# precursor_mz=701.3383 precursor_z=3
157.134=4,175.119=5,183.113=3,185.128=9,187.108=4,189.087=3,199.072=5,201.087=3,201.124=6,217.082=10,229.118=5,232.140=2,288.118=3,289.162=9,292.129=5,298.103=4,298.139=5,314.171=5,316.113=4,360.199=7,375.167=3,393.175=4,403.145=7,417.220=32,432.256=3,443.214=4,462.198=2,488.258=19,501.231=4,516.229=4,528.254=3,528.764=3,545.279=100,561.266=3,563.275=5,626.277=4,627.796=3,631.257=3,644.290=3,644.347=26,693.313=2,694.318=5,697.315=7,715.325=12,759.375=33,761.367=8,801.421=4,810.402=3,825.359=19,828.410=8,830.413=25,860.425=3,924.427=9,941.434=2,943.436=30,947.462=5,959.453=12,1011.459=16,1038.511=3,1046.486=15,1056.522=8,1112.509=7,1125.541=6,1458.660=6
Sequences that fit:
#1 IAEEGGSALDLSEADVGAGAGGR: 0.99
Calculated mass: 2100.9924 Da
Matched intensity: 78%
Cleavages seen: 19 of 22
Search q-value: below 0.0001
From protein: Phosphogluconate dehydratase (edd1, Q0KCF2)
Position in protein: 598-620
Taxon: Cupriavidus necator
Precursor neutral mass: 2100.993 Da
Assigned peaks:
157.13  a2
175.12  y1
183.11  int(LS-H2O)
185.13  b2
189.09  int(SE-CO)
199.07  int(SE-H2O)
201.09  int(AE)
201.12  int(LS)
217.08  int(SE)
229.12  int(LD)
232.14  y2
288.12  int(SEA)
289.16  y3
298.10  int(EEG-H2O)
314.17  b3
316.11  int(EEG)
360.20  y4
403.15  int(SEAD)
417.22  y5
443.21  b4
488.26  y6
528.25  y7-NH3
545.28  y7
626.28  b7-H2O
644.29  b7
644.35  y8
697.32  b8-H2O
715.33  b8
759.38  y9
810.40  b9-H2O
828.41  b9
830.41  y10
943.44  b10
959.45  y11
1038.51  b11-H2O
1046.49  y12
1056.52  b11
1125.54  b12-H2O
1458.66  b15

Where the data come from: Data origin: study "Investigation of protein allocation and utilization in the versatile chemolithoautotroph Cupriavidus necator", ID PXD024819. Organism: Cupriavidus necator H16. Sample conditions: strain: H16 (DSM 428); genome: GCA_000009285.2; material: whole cells; setting: chemostat steady state; medium: minimal medium, ammonium limitation (fructose carbon source); dilution rate: 0.25 per hour. Peptides were produced with trypsin as the protease. MS2 spectra: HCD, acquired on Q Exactive HF.